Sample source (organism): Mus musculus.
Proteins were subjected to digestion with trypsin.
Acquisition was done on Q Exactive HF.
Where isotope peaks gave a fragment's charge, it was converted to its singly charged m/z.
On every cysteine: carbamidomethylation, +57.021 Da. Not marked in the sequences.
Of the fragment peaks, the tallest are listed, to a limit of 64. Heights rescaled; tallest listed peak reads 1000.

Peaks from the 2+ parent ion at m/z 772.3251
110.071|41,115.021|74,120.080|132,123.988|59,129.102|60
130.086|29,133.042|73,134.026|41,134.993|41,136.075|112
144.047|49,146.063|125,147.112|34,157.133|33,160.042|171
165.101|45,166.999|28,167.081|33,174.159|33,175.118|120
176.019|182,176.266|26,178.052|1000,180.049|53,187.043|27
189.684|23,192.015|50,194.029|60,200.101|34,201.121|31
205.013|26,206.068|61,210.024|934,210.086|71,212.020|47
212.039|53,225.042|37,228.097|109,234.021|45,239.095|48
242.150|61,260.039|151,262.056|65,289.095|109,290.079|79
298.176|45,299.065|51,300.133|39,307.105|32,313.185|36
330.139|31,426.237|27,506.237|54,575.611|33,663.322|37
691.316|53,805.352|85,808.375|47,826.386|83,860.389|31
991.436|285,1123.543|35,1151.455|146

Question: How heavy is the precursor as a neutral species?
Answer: Neutral mass = 2 × (m/z − 1.00728) = 1542.636 Da.

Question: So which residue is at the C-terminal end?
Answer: Arginine (R)

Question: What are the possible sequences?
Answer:
1. GSTFCWNGQEAMR, 0.99

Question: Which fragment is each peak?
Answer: 175.118 (y1) | 506.237 (y4) | 691.316 (y6) | 805.352 (y7) | 991.436 (y8) | 1151.455 (y9) | 228.097 (b3-H2O) | 120.080 (F immonium) | 133.042 (C(cam) immonium)